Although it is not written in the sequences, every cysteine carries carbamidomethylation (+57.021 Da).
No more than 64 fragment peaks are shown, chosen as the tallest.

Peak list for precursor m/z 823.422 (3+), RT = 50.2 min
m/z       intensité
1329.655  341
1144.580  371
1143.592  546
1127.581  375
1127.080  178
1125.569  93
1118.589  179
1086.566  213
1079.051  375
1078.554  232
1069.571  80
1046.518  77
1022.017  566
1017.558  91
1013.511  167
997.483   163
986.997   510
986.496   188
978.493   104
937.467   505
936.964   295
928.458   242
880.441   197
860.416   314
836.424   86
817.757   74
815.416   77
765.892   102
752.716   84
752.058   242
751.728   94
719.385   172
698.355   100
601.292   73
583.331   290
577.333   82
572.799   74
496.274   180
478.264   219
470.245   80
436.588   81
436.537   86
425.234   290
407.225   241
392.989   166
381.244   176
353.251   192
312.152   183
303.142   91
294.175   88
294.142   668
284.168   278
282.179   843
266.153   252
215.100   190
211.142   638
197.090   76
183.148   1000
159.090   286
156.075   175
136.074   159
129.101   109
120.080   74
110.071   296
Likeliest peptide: (carb)-ATPLAVNSAASLWGPYKDIWHK (prob. 99%)
Chemical formula: C115H170N30O31 | Calculated monoisotopic mass: 2467.2648 Da | Order not shown by the fragments: A1-T2, N7-S8, A9-L12, P15-K17, H21-K22
Peak annotations:
- int. PLA, 282.179
- y18(2+), 1022.017
- y9, 1143.592
- y16(2+) 13C, 937.467
- y20(2+) 13C, 1127.581
- y19(2+) 13C, 1079.051
- y10, 1329.655
- H immonium, 110.071
- y16(2+), 936.964
- y4, 583.331
- W immonium, 159.090
- y2, 284.168
- y20(3+) 13C, 752.058
- y16-17(2+), 928.458
- y19(2+), 1078.554
- y8, 1086.566
- y17(2+), 986.496
- y20(2+), 1127.080
- int. PLAV, 381.244
- y18-17(2+), 1013.511
- Y immonium, 136.074
- y1-18, 129.101
- y5, 698.355
- y20(3+), 751.728
- y9-18, 1125.569
- y14(2+), 836.424
- y3, 470.245

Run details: Sample: Homo sapiens. Proteolysis: trypsin. Fragmentation was carried out by HCD.